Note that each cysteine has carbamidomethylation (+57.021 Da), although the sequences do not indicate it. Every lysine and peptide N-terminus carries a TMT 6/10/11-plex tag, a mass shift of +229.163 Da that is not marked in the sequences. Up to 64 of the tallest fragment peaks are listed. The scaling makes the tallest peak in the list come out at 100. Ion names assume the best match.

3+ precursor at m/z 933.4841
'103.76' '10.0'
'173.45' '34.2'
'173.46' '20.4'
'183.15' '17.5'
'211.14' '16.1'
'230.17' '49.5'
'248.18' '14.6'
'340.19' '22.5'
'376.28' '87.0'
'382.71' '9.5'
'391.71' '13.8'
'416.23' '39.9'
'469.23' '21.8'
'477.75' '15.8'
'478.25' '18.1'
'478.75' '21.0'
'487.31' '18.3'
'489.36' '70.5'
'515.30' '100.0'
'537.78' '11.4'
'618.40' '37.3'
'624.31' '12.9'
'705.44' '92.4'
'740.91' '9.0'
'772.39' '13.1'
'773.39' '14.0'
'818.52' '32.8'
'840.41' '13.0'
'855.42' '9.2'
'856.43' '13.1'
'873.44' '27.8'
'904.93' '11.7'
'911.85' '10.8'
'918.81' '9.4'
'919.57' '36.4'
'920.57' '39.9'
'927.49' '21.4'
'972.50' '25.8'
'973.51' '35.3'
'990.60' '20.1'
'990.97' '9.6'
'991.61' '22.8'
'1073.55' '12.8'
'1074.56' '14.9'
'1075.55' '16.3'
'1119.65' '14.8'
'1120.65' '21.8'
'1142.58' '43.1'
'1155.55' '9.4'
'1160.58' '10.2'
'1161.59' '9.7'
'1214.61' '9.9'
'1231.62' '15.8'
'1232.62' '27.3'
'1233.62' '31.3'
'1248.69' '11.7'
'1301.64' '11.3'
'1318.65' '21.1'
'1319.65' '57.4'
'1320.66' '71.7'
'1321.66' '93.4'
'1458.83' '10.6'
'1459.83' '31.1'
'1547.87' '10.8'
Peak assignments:
183.15 PL-28 internal
211.14 PL internal
230.17 tag ion
376.28 y1
416.23 b2
487.31 a3
489.36 y2
515.30 b3
618.40 y3
705.44 y4
740.91 y11^2+
772.39 b5
818.52 y5
855.42 b6-18
873.44 b6
919.57 y6
920.57 y6 M+1
927.49 precursor-18^3+
972.50 b7
990.60 y7
991.61 y7 M+1
1073.55 b8
1074.56 b8 M+1
1075.55 b8 M+2
1119.65 y8
1142.58 y19^2+
1160.58 b9
1231.62 b10
1318.65 b11
ID: GEVPCTVTSASPLEEATLSELK, carrying a sodium ion in place of a proton (+21.982 Da) at an undetermined site
Match confidence: 0.90
Source protein: ATP synthase peripheral stalk subunit OSCP, mitochondrial (ATP5PO, P48047)
Location: 137-158

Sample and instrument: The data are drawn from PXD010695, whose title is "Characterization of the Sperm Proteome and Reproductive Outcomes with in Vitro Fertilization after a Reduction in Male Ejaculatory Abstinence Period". The sample was prepared from Homo sapiens. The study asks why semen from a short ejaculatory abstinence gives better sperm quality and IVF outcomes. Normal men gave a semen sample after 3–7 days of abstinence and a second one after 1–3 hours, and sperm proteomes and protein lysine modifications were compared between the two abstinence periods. The sample: material: sperm from semen; clinical group: normal. The digesting enzyme was trypsin. The spectra come from Orbitrap Fusion, and fragmentation was by HCD.